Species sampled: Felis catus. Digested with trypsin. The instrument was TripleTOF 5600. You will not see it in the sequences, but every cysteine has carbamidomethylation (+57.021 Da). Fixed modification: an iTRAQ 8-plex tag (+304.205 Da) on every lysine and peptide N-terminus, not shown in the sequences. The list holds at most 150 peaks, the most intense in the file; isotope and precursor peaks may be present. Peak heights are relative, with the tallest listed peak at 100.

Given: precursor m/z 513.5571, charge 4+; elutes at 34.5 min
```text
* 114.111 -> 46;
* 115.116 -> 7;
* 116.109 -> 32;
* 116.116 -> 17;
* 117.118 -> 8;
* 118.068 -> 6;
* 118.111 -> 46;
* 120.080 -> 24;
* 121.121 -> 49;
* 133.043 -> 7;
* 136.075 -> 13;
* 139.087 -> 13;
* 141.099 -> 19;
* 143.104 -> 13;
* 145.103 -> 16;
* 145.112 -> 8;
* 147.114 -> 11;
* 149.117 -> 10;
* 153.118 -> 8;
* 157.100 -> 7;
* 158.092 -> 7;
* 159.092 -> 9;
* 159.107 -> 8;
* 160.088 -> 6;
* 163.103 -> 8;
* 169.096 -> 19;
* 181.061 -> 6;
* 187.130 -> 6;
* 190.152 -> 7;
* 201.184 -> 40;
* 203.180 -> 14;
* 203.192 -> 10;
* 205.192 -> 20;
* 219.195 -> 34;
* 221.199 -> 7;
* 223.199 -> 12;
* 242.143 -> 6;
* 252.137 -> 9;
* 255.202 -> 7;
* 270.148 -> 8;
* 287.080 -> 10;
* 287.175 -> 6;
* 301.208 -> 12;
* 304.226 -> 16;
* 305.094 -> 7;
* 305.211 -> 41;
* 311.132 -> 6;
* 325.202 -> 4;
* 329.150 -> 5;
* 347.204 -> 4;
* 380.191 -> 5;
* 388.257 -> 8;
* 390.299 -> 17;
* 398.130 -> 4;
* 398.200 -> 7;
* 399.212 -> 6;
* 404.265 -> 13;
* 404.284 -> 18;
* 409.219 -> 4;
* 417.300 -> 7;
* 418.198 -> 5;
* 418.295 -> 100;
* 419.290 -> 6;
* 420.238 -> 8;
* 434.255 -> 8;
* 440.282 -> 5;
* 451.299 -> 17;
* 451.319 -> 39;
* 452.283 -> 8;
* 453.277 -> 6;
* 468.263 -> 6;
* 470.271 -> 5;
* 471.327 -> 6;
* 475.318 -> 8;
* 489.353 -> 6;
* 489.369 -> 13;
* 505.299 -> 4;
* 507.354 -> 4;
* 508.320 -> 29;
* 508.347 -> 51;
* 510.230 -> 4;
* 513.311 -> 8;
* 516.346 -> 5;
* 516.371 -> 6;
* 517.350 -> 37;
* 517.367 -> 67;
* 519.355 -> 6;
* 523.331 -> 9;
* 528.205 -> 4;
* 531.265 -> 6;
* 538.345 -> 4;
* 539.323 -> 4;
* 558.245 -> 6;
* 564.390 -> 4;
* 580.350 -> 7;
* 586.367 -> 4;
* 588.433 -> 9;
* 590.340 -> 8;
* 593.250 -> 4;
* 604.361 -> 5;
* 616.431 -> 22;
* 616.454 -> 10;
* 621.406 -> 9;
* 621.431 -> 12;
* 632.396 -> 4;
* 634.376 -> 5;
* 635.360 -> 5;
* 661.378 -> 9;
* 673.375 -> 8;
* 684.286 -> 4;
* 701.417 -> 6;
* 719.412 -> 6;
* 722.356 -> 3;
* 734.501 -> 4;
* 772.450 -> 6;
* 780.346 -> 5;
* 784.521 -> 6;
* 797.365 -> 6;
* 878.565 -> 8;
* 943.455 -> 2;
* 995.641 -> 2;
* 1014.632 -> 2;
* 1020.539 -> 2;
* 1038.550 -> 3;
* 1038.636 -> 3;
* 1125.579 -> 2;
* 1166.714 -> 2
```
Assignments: 451.319: y(1)+ +K; 508.347: y(2)+ +G; 621.431: y(3)+ +I; 734.501: y(4)+ +L; 878.565: y(6)+ +GS; 418.295: b(1)+ +L; 517.367: b(2)+ +V; 616.431: b(3)+ +V; 784.521: b(5)+ +PA; 995.641: b(7)-H2O+; 390.299: a(1)+; 489.369: a(2)+; 588.433: a(3)+; 252.137: internal PAT-H2O; 270.148: internal PAT; 287.080: internal CGS-H2O; 305.094: internal CGS; 133.043: immonium C(cam); 305.211: intact tag; 114.111: reporter ion; 115.116: reporter ion; 116.109: reporter ion; 116.116: reporter ion; 117.118: reporter ion; 118.111: reporter ion; 121.121: reporter ion
Putative peptide: LVVPATQCGSLIGK [0.98]
Elemental formula: C77[13C]14H159N23[15N]2O25S; Precursor error: -3.8 ppm; Backbone bonds with an ion: 9 of 13; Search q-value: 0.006; From protein: K Homology domain-containing protein (PCBP1, A0ABI7ZIP3); Species: Felis catus; Precursor neutral mass: 2050.199 Da